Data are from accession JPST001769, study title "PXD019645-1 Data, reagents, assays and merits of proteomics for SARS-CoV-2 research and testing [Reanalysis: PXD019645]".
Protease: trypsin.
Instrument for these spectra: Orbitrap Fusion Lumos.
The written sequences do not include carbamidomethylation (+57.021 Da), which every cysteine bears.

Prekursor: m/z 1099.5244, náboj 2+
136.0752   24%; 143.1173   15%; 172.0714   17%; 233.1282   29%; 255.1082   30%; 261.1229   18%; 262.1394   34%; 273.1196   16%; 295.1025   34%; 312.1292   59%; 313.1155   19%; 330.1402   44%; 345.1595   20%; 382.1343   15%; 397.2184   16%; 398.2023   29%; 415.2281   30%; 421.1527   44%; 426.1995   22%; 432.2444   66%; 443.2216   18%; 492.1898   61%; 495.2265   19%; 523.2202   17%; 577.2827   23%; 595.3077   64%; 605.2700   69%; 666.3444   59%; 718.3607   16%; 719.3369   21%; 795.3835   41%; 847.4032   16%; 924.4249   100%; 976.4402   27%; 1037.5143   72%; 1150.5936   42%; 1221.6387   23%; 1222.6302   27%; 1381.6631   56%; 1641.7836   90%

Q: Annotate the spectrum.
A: y2 262.1394 | y4 432.2444 | y5 595.3077 | y6 666.3444 | y7 795.3835 | y8 924.4249 | y9 1037.5143 | y10 1150.5936 | y11 1221.6387 | y12 1381.6631 | y14 1641.7836 | b2 172.0714 | b3 273.1196 | b4 330.1402 | b5 443.2216 | b3-H2O 255.1082 | b4-H2O 312.1292 | b4-NH3 313.1155 | b5-NH3 426.1995 | a5 415.2281 | internal PY-CO 233.1282 | internal PY 261.1229 | internal CAL 345.1595 | internal PYC 421.1527 | internal PYCA 492.1898 | internal PYCAL 605.2700 | internal PYCALI 718.3607 | Imm-Y 136.0752

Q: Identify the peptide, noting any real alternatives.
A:
1. NGTGINPYCALIEEAYGLDK: 99%

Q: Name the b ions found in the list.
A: b2, b3, b4 and b5.

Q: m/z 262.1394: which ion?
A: The ion at m/z 262.1394 is y2, corresponding to the last 2 residues (DK), charge 1+.

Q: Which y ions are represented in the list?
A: y2, y4, y5, y6, y7, y8, y9, y10, y11, y12 and y14.

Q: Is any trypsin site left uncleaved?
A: None were missed.